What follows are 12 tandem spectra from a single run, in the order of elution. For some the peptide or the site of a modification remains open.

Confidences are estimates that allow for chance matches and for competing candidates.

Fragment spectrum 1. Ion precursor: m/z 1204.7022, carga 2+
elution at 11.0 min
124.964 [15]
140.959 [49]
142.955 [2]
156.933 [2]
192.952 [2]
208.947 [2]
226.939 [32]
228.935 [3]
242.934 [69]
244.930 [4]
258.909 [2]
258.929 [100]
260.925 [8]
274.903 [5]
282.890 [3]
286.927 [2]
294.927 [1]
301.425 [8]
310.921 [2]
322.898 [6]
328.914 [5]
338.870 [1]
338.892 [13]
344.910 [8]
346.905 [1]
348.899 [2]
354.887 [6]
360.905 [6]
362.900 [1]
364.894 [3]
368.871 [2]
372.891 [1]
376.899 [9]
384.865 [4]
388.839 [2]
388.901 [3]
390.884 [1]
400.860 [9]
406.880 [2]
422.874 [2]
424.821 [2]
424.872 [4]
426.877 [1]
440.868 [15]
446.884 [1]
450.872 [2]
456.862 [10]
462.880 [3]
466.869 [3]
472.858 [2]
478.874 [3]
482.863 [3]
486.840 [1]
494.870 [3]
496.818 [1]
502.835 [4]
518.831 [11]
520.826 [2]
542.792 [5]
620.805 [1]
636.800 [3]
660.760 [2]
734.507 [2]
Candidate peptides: no confident match

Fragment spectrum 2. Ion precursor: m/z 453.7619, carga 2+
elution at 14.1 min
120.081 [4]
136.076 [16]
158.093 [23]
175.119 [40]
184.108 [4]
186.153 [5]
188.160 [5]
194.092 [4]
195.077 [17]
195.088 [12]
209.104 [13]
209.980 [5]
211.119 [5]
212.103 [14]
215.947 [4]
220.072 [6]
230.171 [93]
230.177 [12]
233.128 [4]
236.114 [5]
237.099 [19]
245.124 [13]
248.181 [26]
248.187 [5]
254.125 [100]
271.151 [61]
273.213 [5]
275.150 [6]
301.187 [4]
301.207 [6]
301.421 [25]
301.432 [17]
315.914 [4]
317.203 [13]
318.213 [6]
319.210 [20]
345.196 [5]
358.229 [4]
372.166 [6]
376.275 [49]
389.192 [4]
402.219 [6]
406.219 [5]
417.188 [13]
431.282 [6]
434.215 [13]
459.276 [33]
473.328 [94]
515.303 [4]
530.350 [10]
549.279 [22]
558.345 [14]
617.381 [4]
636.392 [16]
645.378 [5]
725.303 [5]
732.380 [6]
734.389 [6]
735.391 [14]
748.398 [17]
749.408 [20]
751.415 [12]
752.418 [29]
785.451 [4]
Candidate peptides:
1. [TMT6plex]-AGTVSSR	0.85
Matched intensity: 25%
Fragment annotation:
m/z 175.119: y1+ +R
m/z 275.150: y5++
m/z 301.207: b1+ +[TMT6plex]-A
m/z 358.229: b2+ +G
m/z 459.276: b3+ +T
m/z 558.345: b4+ +V
m/z 645.378: b5+ +S
m/z 158.093: y1-NH3+
m/z 245.124: y2-NH3+
m/z 273.213: a1+
m/z 431.282: a3+
m/z 530.350: a4+
m/z 617.381: a5+
m/z 230.171: cleaved tag

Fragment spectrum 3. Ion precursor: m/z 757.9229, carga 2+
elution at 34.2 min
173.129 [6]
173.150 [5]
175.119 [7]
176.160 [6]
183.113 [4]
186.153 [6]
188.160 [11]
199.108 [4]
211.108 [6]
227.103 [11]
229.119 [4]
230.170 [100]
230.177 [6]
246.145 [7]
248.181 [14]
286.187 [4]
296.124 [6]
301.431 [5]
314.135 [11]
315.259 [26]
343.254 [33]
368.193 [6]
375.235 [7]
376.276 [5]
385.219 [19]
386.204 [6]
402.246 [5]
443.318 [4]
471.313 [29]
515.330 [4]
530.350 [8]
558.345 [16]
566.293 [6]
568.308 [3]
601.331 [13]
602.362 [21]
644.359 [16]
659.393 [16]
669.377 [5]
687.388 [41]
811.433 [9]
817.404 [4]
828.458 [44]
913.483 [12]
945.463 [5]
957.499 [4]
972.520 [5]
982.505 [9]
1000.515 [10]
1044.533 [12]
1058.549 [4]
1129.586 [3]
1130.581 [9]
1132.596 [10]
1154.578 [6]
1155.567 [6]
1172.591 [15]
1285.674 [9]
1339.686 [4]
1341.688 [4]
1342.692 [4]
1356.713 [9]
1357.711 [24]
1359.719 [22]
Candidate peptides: unassigned

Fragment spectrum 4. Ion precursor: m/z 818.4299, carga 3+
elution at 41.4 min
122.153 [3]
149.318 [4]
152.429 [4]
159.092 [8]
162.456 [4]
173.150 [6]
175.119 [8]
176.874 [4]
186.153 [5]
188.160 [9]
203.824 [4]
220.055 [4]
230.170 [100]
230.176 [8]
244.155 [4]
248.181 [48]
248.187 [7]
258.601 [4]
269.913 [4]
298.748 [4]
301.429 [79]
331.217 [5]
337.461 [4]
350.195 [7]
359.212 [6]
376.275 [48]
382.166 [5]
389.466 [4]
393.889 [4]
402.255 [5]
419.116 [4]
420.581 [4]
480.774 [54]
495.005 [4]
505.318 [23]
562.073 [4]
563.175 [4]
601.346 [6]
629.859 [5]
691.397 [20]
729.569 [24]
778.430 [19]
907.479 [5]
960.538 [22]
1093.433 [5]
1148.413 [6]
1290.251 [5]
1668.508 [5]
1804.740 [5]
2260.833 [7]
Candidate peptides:
1. [TMT6plex]-EK[TMT6plex]EDLQGQC[Carbamidomethyl]ESWEK[TMT6plex]	0.90
Matched intensity: 50%
Fragment annotation:
m/z 376.275: y1+ +K[TMT6plex]
m/z 505.318: y2+ +E
m/z 691.397: y3+ +W
m/z 778.430: y4+ +S
m/z 907.479: y5+ +E
m/z 359.212: b1+ +[TMT6plex]-E
m/z 960.538: b4+ +K[TMT6plex]ED
m/z 480.774: b4++
m/z 601.346: b6++ +LQ
m/z 629.859: b7++ +G
m/z 244.155: y2-H2O++
m/z 331.217: a1+
m/z 159.092: immonium W
m/z 230.170: cleaved tag

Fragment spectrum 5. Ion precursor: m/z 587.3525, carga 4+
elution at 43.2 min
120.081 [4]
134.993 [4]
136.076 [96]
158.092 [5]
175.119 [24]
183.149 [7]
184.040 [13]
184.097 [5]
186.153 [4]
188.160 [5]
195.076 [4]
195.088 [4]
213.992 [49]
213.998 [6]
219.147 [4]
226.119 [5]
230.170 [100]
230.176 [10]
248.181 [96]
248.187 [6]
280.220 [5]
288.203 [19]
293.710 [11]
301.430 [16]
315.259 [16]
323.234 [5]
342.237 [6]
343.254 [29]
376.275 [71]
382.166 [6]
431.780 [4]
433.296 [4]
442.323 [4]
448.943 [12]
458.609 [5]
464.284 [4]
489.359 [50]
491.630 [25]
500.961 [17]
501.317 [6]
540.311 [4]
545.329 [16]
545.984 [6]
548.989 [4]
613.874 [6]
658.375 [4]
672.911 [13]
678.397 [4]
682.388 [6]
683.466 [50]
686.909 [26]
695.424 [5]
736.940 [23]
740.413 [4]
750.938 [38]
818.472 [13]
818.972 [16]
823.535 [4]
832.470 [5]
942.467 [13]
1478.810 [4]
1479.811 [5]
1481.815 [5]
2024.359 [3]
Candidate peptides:
1. [TMT6plex]-K[TMT6plex]FQRPQEQYPPLK[TMT6plex]	0.90
Matched intensity: 47%
Fragment annotation:
m/z 376.275: y1+ +K[TMT6plex]
m/z 489.359: y2+ +L
m/z 293.710: y3++ +P
m/z 683.466: y4+ +P
m/z 342.237: y4++
m/z 431.780: b3++ +[TMT6plex]-K[TMT6plex]FQ
m/z 686.909: b7++
m/z 750.938: b8++ +Q
m/z 500.961: b8+++
m/z 832.470: b9++ +Y
m/z 501.317: b4-NH3++
m/z 613.874: b6-NH3++
m/z 678.397: b7-NH3++
m/z 120.081: immonium F
m/z 136.076: immonium Y
m/z 230.170: cleaved tag

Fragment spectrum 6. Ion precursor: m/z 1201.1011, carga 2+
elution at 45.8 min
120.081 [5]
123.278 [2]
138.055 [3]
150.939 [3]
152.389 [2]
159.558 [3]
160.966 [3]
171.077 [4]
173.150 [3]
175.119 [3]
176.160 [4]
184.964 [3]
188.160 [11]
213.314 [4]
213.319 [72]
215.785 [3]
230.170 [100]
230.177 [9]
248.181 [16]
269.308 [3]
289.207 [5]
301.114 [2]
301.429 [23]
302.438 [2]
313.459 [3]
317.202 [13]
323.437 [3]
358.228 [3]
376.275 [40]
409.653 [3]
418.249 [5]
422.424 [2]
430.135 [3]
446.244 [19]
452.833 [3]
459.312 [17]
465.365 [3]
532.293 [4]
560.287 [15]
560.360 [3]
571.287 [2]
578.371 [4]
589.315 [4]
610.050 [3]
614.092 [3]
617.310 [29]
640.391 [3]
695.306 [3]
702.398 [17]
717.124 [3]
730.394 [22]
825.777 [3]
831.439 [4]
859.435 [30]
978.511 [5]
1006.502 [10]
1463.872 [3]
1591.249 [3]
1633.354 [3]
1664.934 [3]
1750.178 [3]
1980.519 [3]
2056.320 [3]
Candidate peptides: none found

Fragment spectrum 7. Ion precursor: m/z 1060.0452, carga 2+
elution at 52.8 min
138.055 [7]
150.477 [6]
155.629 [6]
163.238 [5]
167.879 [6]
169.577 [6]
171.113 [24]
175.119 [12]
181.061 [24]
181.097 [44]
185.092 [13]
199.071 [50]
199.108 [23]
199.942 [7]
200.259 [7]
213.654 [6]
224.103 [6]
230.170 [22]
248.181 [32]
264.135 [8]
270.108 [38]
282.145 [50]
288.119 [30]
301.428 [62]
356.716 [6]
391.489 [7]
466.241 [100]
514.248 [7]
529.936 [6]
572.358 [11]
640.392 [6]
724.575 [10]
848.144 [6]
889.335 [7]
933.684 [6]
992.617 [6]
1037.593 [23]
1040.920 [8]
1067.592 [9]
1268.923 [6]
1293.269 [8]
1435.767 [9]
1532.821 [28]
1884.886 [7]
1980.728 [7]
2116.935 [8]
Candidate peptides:
1. [Acetyl]-SSAPTTPPSVDK[TMT6plex]VDGFSR	0.85
Matched intensity: 49%
Fragment annotation:
m/z 175.119: y1+ +R
m/z 466.241: y4+ +GFS
m/z 1037.593: y7+ +K[TMT6plex]VD
m/z 1435.767: y11+
m/z 1532.821: y12+ +P
m/z 288.119: b3+ +[Acetyl]-SSA
m/z 199.071: b2-H2O+
m/z 270.108: b3-H2O+
m/z 264.135: int. PPS-H2O
m/z 282.145: int. PPS
m/z 572.358: int. VDK[TMT6plex]
m/z 230.170: cleaved tag

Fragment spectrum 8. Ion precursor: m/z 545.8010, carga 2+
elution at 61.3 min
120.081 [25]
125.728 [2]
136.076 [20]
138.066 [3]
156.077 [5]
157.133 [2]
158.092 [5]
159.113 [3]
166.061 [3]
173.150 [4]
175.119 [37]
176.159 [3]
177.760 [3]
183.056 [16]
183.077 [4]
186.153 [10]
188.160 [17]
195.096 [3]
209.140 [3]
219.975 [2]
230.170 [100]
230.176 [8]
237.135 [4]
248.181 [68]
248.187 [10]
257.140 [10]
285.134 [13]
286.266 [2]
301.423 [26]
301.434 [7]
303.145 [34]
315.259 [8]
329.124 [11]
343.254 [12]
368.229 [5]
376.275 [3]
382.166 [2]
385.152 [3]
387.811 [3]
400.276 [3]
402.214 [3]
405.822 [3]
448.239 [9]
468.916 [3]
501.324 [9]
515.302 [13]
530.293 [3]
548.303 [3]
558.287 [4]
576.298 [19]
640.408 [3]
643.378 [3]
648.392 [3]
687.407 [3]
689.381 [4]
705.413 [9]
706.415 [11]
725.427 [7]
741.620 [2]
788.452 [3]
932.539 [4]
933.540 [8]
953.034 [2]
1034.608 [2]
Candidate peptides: unidentified

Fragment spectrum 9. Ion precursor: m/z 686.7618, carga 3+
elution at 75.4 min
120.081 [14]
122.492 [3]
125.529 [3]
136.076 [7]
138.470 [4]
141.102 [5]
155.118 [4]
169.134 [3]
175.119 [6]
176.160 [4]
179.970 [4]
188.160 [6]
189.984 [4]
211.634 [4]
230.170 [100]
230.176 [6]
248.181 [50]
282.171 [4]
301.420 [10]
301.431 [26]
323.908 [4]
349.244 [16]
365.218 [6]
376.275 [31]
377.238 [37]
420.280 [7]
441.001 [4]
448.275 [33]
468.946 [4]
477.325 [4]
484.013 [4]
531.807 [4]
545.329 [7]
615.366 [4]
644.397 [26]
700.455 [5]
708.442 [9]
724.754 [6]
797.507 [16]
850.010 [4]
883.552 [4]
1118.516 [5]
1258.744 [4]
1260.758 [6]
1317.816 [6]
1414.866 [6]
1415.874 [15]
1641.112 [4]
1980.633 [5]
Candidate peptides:
1. [TMT6plex]-FAPVPPVAPRPPVQK[TMT6plex]	0.95
Matched intensity: 56%
Fragment annotation:
m/z 376.275: y1+ +K[TMT6plex]
m/z 700.455: y4+ +PVQ
m/z 797.507: y5+ +P
m/z 1317.816: y10+
m/z 1414.866: y11+ +P
m/z 377.238: b1+ +[TMT6plex]-F
m/z 448.275: b2+ +A
m/z 545.329: b3+ +P
m/z 644.397: b4+ +V
m/z 349.244: a1+
m/z 420.280: a2+
m/z 365.218: int. APVP
m/z 120.081: immonium F
m/z 230.170: cleaved tag

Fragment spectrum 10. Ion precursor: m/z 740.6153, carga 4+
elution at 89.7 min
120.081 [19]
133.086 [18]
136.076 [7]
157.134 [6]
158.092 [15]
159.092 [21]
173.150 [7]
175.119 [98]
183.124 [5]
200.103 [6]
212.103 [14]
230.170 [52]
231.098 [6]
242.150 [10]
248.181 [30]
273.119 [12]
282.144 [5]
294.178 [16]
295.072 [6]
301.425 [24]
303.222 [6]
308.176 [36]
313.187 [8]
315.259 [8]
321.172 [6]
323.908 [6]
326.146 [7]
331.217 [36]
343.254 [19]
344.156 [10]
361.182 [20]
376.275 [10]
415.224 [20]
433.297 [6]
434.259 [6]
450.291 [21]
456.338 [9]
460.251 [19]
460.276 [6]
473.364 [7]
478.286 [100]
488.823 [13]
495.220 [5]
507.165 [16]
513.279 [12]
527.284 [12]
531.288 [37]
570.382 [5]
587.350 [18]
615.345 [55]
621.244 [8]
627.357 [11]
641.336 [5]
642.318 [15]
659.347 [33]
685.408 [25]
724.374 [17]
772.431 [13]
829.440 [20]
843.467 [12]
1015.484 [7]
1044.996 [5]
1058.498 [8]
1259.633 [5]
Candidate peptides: no confident match

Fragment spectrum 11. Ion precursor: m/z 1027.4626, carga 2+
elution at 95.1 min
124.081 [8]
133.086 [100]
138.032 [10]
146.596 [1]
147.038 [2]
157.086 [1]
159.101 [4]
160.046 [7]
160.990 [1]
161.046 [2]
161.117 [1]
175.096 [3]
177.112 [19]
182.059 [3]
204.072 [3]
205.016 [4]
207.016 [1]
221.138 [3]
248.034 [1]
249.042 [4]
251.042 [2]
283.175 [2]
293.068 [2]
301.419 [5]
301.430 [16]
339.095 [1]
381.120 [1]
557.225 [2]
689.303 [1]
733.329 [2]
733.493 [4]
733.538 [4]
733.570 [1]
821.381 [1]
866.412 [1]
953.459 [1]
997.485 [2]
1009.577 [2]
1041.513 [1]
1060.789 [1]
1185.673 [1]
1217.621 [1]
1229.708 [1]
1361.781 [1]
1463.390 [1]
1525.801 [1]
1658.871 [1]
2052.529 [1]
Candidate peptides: no peptide assigned

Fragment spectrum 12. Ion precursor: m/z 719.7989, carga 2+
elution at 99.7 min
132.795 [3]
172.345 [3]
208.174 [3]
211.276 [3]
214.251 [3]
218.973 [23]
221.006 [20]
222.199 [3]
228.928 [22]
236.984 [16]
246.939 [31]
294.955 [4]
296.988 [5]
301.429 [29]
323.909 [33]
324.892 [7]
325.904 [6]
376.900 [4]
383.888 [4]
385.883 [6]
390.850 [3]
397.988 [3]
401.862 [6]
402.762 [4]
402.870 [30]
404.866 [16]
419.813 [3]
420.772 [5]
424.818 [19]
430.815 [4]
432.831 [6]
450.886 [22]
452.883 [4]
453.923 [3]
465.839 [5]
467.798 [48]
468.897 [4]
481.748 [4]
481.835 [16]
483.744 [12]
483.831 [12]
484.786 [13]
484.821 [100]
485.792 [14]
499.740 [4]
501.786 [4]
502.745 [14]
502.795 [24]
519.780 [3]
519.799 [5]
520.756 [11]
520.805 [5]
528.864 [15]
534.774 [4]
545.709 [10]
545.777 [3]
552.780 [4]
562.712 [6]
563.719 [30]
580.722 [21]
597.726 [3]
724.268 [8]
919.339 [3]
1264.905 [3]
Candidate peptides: none found

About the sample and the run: Sample source (organism): Mus musculus. Recorded for this sample: run type: fraction series; material: hippocampus; time: 12 months of age; extract: RIPA-insoluble fraction (8 M urea, 2% SDS); tmt mix: wild type and N40K transgenic; fraction: 30. Digestion of the proteins employed trypsin. Measured on Q Exactive HF (HCD).